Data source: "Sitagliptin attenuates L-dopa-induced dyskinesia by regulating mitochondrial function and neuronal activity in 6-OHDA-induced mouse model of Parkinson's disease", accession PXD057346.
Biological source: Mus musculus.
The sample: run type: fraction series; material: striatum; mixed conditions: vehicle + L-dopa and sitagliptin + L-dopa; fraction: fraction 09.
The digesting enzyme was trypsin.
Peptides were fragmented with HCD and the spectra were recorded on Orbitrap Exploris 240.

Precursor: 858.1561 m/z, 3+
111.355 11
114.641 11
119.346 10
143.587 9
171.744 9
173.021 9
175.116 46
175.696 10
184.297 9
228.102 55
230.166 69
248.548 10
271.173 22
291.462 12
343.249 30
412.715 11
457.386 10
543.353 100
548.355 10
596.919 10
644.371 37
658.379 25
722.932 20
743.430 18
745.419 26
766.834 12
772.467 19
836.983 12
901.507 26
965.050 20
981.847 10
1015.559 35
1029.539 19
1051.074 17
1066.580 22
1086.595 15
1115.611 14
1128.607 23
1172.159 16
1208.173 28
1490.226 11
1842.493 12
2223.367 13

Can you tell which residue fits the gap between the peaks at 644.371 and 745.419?
gap=101.048; residue=threonine (T); residue mass=101.048

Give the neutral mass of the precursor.
From (m/z − 1.00728) × 3 we get 2571.446 Da.

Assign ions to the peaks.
{"175.116": "y1 +R", "543.353": "y5", "658.379": "y6 +D", "1029.539": "y9 +EEI", "1128.607": "y10 +V", "743.430": "y11^2 +K(tmt)", "965.050": "y15^2", "1115.611": "y18^2 +VSD", "343.249": "b1 +(tmt)-L", "644.371": "b4 +VSD", "745.419": "b5 +T", "722.932": "b9^2", "772.467": "b10^2 +V", "836.983": "b11^2 +E", "901.507": "b12^2 +E", "1015.559": "b14^2 +ID", "1051.074": "b15^2 +A", "1086.595": "b16^2 +A", "271.173": "y2-NH3", "230.166": "tag ion"}

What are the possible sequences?
1. (tmt)-LVSDTITQK(tmt)VEEIDAAILR, probability 99%

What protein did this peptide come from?
Dystonin (Dst, Q91ZU6), residues 5633 to 5651.